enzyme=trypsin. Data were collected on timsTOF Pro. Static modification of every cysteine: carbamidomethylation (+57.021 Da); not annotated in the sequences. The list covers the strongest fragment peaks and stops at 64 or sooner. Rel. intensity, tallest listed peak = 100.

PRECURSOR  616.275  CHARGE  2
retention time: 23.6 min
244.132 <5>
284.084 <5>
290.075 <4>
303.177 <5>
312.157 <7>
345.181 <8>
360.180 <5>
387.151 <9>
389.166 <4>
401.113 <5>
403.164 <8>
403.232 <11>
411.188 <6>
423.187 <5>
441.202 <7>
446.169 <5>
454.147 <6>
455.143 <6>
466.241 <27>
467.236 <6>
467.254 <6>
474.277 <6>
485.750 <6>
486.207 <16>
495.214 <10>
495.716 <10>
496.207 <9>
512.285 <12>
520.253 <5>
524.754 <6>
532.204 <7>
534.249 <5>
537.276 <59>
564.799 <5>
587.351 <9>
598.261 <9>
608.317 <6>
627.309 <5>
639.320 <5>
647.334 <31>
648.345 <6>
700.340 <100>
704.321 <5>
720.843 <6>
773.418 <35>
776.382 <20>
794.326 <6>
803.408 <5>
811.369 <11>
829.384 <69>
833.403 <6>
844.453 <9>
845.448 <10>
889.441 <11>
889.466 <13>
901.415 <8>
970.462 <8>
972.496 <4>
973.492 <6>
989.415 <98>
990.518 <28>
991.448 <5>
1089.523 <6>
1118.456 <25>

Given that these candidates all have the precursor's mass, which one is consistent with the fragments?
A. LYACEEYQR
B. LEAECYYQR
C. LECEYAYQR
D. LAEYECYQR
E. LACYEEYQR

C
Matched b and y ions: 3 for A, 5 for B, 10 for C, 3 for D and 3 for E.

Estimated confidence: 0.99
What each peak is:
y5: 700.340
y7: 989.415
y6: 829.384
y4: 537.276
y3: 466.241
y8: 1118.456
y7-H2O(2+): 486.207
y6-H2O: 811.369
y7(2+) isotope: 495.716
y7(2+): 495.214
b3: 403.164
b4: 532.204
y4-NH3: 520.253
y2: 303.177